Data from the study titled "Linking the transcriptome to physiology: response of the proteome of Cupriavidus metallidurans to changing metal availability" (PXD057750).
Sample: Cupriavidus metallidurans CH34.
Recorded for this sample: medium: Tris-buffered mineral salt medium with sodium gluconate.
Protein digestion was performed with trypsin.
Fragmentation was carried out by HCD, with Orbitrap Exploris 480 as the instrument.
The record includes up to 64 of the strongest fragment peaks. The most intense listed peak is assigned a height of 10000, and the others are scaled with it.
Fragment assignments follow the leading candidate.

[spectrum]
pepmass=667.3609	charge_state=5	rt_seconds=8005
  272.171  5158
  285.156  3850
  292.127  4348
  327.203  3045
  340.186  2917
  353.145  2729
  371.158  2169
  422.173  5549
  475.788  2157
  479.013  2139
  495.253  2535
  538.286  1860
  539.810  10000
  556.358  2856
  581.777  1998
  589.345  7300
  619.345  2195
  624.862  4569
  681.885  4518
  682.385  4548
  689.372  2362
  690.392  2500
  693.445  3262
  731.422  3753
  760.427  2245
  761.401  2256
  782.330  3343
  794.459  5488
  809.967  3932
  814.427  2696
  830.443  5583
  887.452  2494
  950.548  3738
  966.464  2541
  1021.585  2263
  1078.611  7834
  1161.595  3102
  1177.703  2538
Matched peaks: 272.171: y2 +PR | 556.358: y4 +VK(cam) | 794.459: y6 +TH | 950.548: y8 +GV | 475.788: y8(2+) | 1021.585: y9 +A | 1078.611: y10 +G | 539.810: y10(2+) | 589.345: y11(2+) +V | 624.862: y12(2+) +A | 681.885: y13(2+) +N | 731.422: y14(2+) +V | 292.127: b2 +YQ | 830.443: b7 | 1161.595: b10 +PFS | 285.156: int. VNA | 327.203: int. AGVV | 340.186: int. PEL | 371.158: int. PGSE | 682.385: y13(2+) iso1
Leading candidate: YQAKPELPFSPGSELAGVVNAVGAGVTHVK(cam)PR
Estimated confidence: long shot
Measured neutral mass: 3331.768 Da